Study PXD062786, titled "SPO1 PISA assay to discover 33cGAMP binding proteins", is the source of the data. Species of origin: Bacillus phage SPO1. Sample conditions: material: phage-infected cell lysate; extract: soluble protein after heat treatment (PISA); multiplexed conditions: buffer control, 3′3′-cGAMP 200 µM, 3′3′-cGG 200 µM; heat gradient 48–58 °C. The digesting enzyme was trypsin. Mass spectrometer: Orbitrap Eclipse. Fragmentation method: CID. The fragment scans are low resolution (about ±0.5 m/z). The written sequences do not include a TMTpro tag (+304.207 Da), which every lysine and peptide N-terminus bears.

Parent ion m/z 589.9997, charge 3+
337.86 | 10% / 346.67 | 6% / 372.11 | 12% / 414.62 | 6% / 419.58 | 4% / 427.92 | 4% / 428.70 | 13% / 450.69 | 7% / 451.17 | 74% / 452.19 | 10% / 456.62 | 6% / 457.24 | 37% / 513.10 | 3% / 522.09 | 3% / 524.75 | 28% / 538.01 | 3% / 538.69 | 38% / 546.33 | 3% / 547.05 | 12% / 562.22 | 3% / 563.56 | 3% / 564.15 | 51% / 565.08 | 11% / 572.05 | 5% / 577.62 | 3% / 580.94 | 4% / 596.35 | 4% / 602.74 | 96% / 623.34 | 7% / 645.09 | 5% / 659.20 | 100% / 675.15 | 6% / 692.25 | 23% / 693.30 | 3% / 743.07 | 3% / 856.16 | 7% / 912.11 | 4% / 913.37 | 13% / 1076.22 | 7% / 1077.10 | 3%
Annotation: 451.17 -> y1 +K, 564.15 -> y2 +L, 692.25 -> y3 +Q, 346.67 -> y3²⁺, 456.62 -> y5²⁺ +GY, 743.07 -> b4, 372.11 -> b4²⁺, 856.16 -> b5 +L, 428.70 -> b5²⁺, 913.37 -> b6 +G, 457.24 -> b6²⁺, 1076.22 -> b7 +Y, 538.69 -> b7²⁺, 602.74 -> b8²⁺ +Q, 659.20 -> b9²⁺ +L, 547.05 -> y2-NH3, 675.15 -> y3-NH3, 452.19 -> y1 M+1, 565.08 -> y2 M+1, 693.30 -> y3 M+1, 1077.10 -> b7 M+1
Peptide call: HADDLGYQLK
Certainty: secure, 99%
Molecular formula: C67[13C]14H128N16[15N]4O23 | Calculated mass: 1766.9812 Da | Precursor error: -2.2 ppm | Backbone bonds with an ion: 6 of 9